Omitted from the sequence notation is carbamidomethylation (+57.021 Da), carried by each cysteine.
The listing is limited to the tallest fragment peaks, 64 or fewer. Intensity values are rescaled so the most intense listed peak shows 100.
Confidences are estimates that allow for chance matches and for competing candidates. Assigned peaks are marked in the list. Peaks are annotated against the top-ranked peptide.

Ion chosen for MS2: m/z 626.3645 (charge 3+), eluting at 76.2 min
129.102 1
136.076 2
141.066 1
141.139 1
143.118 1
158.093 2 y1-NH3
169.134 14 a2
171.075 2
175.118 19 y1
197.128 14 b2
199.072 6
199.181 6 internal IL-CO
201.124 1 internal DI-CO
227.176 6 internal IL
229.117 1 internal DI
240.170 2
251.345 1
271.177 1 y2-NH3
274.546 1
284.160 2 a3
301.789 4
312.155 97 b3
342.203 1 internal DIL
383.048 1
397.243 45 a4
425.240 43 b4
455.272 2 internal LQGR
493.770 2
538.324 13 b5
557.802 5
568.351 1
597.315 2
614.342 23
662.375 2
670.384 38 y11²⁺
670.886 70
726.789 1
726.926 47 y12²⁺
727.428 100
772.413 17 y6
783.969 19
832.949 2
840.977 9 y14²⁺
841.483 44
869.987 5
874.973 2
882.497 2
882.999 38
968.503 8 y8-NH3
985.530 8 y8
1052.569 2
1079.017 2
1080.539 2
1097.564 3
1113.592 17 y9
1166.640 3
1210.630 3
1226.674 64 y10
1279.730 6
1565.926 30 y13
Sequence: (+26.02)-LGDILILQGRPCQVIR - 0.85; else something else - 0.15
Modified residues: an acetaldehyde adduct on the N-terminus
Calculated monoisotopic mass: 1876.0717 Da
Error: -0.0 ppm
Matched intensity: 58%
Backbone bonds with an ion: 9 of 15
Taxon: Sordaria macrospora
Stretches of unproven order: L1-G2, G9-R10, P11-I15

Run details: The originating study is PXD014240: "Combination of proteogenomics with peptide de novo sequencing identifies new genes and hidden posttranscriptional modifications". The sample comes from Sordaria macrospora. Recorded for this sample: strain: R19027 (wild type); genotype: wild type; genome: PRJNA391581; material: mycelium; time: 7 days; medium: BMM liquid medium; method: trypsin digestion, pH 8. The protein sample was treated with trypsin for digestion.